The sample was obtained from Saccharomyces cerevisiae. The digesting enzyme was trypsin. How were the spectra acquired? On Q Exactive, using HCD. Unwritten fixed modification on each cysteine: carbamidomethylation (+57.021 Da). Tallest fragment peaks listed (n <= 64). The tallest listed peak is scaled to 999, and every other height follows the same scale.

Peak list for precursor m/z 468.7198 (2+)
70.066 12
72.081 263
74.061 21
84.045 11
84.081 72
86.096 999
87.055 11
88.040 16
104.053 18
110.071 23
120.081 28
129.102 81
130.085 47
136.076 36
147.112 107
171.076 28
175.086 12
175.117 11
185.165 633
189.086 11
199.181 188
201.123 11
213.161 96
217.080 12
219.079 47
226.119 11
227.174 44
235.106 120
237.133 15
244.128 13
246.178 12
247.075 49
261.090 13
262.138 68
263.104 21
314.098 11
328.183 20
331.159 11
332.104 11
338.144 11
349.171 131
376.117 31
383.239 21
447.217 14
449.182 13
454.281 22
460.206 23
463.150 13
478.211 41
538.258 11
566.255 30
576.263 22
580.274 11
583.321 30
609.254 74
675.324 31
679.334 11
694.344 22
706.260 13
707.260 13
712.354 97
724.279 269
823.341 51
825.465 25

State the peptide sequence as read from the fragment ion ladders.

The precursor at m/z 468.7198 with charge 2+ has a neutral mass of 935.425 Da.

y ladder, starting at 19.018 for water plus a proton, read from the C-terminus:
y1 147.112: +128.094 = K
y2 262.138: +115.026 = D
y3 349.171: +87.033 = S
y4 478.211: +129.040 = E
y5 609.254: +131.043 = M
y6 724.279: +115.025 = D
y7 823.341: +99.062 = V
Delta mass, final y ion to intact peptide (MH+): 113.09 = L/I

In the b series, reading runs from the N-terminus and begins at a proton (1.007):
b2 213.161: +212.154 = tentatively L/I + V, order unknown
b3 328.183: +115.022 = D

For the matched peptide, LVDMESDK, the calculated mass is 935.427 Da. These steps cannot tell L from I.

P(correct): 0.99
Peak annotations:
147.112 → y1
262.138 → y2
349.171 → y3
478.211 → y4
609.254 → y5
724.279 → y6
823.341 → y7
213.161 → b2
328.183 → b3
129.102 → y1-H2O
130.085 → y1-NH3
244.128 → y2-H2O
331.159 → y3-H2O
706.260 → y6-H2O
707.260 → y6-NH3
185.165 → a2
460.206 → p-NH3²⁺
189.086 → internal ES-CO
217.080 → internal ES
219.079 → internal DM-CO
247.075 → internal DM
261.090 → internal ME
376.117 → internal DME
463.150 → internal DMES
72.081 → imm(V)
84.045 → imm(E-H2O)
84.081 → imm(K-NH3)
86.096 → imm(L/I)
88.040 → imm(D)
104.053 → imm(M)